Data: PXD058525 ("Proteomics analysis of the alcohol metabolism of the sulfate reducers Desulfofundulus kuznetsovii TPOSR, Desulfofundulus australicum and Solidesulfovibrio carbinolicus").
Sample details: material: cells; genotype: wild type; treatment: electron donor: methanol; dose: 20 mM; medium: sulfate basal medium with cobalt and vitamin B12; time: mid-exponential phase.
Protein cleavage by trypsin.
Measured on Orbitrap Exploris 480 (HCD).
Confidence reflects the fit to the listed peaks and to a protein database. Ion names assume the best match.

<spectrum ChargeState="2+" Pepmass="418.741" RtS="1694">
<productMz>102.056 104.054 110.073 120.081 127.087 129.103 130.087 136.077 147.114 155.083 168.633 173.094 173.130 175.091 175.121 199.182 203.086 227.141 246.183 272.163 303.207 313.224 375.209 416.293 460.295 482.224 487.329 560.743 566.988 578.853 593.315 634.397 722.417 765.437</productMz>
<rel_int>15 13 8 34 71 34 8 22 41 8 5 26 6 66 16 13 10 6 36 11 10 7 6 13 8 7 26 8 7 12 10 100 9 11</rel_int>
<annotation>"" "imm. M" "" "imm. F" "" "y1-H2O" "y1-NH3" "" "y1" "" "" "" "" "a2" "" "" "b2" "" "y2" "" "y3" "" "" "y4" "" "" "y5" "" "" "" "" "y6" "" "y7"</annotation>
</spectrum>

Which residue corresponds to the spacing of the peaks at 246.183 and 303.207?
Observed difference: 57.024. Matching residue: glycine (G). Residue mass: 57.021.

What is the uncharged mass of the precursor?
It comes to 835.467 Da, via (m/z − 1.00728) × 2.

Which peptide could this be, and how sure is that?
- AMFALGVK, probability 99%